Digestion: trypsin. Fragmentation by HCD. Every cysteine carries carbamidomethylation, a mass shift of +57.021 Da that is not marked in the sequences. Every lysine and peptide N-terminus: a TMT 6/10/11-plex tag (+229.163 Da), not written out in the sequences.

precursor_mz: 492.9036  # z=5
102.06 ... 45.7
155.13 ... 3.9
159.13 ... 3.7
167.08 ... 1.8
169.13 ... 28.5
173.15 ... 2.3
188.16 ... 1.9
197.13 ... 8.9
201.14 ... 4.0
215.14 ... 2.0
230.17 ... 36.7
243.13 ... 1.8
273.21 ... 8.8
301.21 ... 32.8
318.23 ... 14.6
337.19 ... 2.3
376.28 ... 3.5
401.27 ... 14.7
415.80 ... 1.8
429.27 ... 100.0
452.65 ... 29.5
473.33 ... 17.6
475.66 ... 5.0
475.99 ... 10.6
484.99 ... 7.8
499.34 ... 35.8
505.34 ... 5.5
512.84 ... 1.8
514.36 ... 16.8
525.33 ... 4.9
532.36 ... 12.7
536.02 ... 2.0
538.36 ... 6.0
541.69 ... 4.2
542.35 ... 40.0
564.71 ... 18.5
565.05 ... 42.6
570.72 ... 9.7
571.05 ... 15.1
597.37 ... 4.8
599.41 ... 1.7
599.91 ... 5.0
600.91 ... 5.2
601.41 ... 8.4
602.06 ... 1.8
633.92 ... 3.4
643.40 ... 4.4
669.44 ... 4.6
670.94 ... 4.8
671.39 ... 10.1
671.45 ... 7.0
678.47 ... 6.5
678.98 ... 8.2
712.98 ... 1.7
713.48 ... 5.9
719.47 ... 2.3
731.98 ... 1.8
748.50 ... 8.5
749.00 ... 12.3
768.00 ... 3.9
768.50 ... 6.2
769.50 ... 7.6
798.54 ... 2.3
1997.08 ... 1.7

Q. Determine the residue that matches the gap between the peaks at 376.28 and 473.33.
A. The separation is 97.05, consistent with proline (P) at residue mass 97.05.

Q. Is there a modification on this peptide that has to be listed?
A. Yes. Modification(s): phosphorylation on S8.

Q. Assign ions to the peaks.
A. y(1) (376.28) | y(2) (473.33) | y(3)^2 (415.80) | y(6)^2 (678.47) | y(6)^3 (452.65) | y(10)^3 (597.37) | b(1) (301.21) | b(2) (429.27) | b(3) (542.35) | b(4) (671.39) | y(7)-H3PO4^2 (712.98) | y(8)-H3PO4^2 (748.50) | b(3)-NH3 (525.33) | a(1) (273.21) | a(2) (401.27) | a(3) (514.36) | a(4) (643.40) | PV-CO internal (169.13) | PV internal (197.13) | LE-CO internal (215.14) | LE internal (243.13) | Imm-E (102.06) | intact tag (230.17) | y(6)^2 iso1 (678.98) | y(8)-H3PO4^2 iso1 (749.00)

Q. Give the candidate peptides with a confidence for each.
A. AQLEPVAS[Phospho]PAKKPK (99%)

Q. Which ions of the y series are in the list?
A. y1, y2, y3, y6 and y10.